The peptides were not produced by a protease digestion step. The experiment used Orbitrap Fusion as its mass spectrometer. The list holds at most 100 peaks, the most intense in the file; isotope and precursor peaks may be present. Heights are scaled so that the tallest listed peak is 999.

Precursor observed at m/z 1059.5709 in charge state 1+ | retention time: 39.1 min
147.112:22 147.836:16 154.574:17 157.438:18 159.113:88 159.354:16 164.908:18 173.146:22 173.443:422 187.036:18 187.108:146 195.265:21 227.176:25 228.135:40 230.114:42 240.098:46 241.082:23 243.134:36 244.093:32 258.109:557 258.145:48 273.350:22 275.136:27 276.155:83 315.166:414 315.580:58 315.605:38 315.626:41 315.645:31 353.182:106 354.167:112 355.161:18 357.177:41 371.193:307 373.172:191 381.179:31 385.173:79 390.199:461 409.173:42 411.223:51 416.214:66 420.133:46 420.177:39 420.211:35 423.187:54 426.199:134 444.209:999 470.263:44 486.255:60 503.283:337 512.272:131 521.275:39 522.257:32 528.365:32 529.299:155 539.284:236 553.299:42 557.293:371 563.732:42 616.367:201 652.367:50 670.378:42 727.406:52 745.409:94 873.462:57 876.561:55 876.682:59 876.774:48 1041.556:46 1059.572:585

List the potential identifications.
SVQELINEK
Estimated probability: 99%
Other candidates: none in contention

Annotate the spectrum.
m/z 147.112: y(1)
m/z 159.113: a(2)
m/z 187.108: b(2)
m/z 227.176: internal-LI
m/z 228.135: internal-VQ
m/z 230.114: internal-QE-CO
m/z 240.098: internal-QE-H2O
m/z 243.134: internal-EL
m/z 244.093: internal-NE
m/z 258.109: internal-QE
m/z 258.145: y(2)-H2O
m/z 276.155: y(2)
m/z 315.166: b(3)
m/z 353.182: internal-QEL-H2O
m/z 357.177: internal-VQE
m/z 371.193: internal-QEL
m/z 390.199: y(3)
m/z 416.214: a(4)
m/z 426.199: b(4)-H2O
m/z 444.209: b(4)
m/z 470.263: internal-VQEL
m/z 486.255: y(4)-NH3
m/z 503.283: y(4)
m/z 529.299: a(5)
m/z 539.284: b(5)-H2O
m/z 557.293: b(5)
m/z 616.367: y(5)
m/z 652.367: b(6)-H2O
m/z 670.378: b(6)
m/z 745.409: y(6)
m/z 873.462: y(7)
m/z 1041.556: prec-H2O
m/z 1059.572: prec

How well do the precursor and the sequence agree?
Against the calculated m/z of 1059.5681, the error is +2.7 ppm.

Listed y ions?
y1, y2, y3, y4, y5, y6 and y7.

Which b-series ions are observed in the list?
b2, b3, b4, b5 and b6.

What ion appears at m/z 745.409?
The ion y(6) gives the peak at m/z 745.409; it corresponds to the last 6 residues (ELINEK), charge 1+.